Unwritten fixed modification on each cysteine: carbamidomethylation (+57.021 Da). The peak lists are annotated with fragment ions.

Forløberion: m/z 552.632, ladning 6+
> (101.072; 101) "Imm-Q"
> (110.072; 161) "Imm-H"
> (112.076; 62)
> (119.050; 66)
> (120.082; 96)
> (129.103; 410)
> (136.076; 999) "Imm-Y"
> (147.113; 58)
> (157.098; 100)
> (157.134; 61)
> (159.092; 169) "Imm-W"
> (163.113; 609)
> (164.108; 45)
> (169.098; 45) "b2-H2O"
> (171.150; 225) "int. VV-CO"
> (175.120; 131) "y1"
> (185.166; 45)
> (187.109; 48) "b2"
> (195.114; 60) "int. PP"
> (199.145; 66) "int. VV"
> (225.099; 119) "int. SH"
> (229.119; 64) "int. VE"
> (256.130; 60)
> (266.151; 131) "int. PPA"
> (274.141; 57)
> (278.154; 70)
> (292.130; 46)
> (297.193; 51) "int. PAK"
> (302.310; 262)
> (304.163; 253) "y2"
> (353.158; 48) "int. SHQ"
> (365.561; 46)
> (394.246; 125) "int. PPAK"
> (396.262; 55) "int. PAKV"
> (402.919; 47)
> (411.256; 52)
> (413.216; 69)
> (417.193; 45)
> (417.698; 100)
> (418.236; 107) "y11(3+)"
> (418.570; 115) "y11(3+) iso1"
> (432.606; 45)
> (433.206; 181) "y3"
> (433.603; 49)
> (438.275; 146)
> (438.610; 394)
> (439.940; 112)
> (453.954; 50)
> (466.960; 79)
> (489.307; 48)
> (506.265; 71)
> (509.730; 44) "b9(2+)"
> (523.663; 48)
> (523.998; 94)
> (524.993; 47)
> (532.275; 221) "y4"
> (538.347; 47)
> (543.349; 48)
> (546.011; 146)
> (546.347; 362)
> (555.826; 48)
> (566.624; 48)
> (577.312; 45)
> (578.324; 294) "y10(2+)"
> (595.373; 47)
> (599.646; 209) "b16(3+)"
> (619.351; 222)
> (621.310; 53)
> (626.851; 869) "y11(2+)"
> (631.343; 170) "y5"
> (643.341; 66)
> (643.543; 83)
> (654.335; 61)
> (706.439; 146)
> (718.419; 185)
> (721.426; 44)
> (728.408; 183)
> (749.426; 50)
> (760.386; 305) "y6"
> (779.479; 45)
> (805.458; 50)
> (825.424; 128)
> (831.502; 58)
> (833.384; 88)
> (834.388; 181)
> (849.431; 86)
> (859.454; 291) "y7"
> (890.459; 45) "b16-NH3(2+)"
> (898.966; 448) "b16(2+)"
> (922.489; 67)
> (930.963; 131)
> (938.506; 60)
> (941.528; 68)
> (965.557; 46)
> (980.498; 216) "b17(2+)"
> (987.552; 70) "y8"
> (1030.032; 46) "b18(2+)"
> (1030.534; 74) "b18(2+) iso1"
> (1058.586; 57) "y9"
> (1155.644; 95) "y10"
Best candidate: VSHQAGDHWLIRGPLEYVPPAKVEVVEER
Chance of being right: 0.99
Modifications: none | Calculated monoisotopic mass: 3309.7258 Da | Bonds covered: 15 of 28 | Observed mass: 3309.748 Da

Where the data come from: Material from Bos taurus was analysed. Conditions of this sample: material: in vitro matured oocytes (pool of 200). Enzymatic digestion was performed using trypsin. The instrument in this experiment was Q Exactive.